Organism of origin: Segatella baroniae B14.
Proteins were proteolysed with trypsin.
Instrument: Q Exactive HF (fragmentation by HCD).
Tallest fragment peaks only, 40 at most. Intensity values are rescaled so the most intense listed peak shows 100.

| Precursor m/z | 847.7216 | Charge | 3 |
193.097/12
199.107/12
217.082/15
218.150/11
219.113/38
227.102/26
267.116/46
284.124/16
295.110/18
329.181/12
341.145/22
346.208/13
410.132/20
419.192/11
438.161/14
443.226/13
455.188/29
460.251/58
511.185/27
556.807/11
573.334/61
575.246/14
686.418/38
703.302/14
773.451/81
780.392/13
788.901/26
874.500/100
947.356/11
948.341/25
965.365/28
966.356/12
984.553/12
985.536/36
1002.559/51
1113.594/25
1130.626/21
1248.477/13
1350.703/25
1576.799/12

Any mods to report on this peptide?
Nope.

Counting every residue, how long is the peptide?
Residues: 22.

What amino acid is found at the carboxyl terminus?
K (lysine).

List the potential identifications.
YMDTPENNPEGYQQTSLLNQAK
Est. probability: 99%

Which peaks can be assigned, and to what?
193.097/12 [unassigned]
199.107/12 [TP internal]
217.082/15 [DT internal]
218.150/11 [y2]
219.113/38 [unassigned]
227.102/26 [PE internal]
267.116/46 [a2]
284.124/16 [PEG internal]
295.110/18 [b2]
329.181/12 [y3-17]
341.145/22 [PEN internal]
346.208/13 [y3]
410.132/20 [unassigned]
419.192/11 [unassigned]
438.161/14 [unassigned]
443.226/13 [y4-17]
455.188/29 [PENN internal]
460.251/58 [y4]
511.185/27 [b4]
556.807/11 [y10-18^2]
573.334/61 [y5]
575.246/14 [PEGYQ internal]
686.418/38 [y6]
703.302/14 [PEGYQQ internal]
773.451/81 [y7]
780.392/13 [y14-17^2]
788.901/26 [y14^2]
874.500/100 [y8]
947.356/11 [b8-18]
948.341/25 [b8-17]
965.365/28 [b8]
966.356/12 [unassigned]
984.553/12 [y9-18]
985.536/36 [y9-17]
1002.559/51 [y9]
1113.594/25 [y10-17]
1130.626/21 [y10]
1248.477/13 [b11]
1350.703/25 [y12]
1576.799/12 [y14]

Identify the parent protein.
Dipeptidyl peptidase IV (PBR_2849, D8DT96), residues 607 to 628.